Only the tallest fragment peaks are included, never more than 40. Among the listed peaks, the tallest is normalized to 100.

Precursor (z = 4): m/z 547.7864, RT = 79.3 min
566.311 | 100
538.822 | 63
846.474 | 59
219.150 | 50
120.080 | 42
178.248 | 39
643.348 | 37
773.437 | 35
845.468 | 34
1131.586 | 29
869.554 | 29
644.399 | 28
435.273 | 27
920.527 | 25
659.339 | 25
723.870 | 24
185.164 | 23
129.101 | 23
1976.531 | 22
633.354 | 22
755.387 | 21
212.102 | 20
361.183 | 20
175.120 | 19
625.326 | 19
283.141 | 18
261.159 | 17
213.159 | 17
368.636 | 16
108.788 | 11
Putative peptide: KDLGQTVEGEPNFEIDIKR
Match probability: 90%
Also possible: none found
Explained intensity: 39%
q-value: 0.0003
Assigned peaks:
m/z 120.080: immonium F
m/z 175.120: y1
m/z 566.311: y9++
m/z 625.326: b6-H2O
m/z 643.348: b6
m/z 644.399: y5
m/z 659.339: y11++
m/z 723.870: y12++
m/z 773.437: y6
m/z 920.527: y7

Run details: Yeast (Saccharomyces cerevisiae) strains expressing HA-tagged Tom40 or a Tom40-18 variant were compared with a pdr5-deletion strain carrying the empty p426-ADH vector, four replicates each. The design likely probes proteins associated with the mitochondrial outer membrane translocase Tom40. Proteolysis was carried out with trypsin. Precursors were fragmented using HCD.